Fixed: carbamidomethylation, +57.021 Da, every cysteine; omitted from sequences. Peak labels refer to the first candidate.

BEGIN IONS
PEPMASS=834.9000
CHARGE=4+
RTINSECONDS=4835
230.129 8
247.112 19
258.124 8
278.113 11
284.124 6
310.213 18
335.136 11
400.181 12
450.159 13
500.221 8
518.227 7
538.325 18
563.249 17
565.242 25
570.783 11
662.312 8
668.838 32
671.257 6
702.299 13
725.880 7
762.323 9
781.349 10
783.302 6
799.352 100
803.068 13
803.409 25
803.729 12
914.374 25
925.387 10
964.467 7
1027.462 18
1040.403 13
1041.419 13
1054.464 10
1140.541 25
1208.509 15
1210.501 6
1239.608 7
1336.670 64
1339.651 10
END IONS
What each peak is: y6 at 565.242, y7 +H at 702.299, y8 +P at 799.352, y8++ at 400.181, y9 +D at 914.374, y10 +I at 1027.462, y11 +L at 1140.541, y11++ at 570.783, y12 +V at 1239.608, y13 +P at 1336.670, y13++ at 668.838, b2 +AW at 258.124, b5 +GGQ at 500.221, b7 +DF at 762.323, b8 +Y at 925.387, b9 +D at 1040.403, y8-H2O at 781.349, b11-H2O at 1208.509, a2 at 230.129, internal-YN at 278.113, internal-LPV at 310.213, internal-GYN at 335.136, internal-DGYN at 450.159, internal-PVLID at 538.325
Top hit: AWGGQDFYDVSLVDGYNLPVLIDPHGGSGCK 90%
Modifications: only the fixed ones
Mass error: +4.5 ppm
Explained intensity: 74%
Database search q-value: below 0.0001

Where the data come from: Proteolysis: trypsin. Acquired with HCD fragmentation.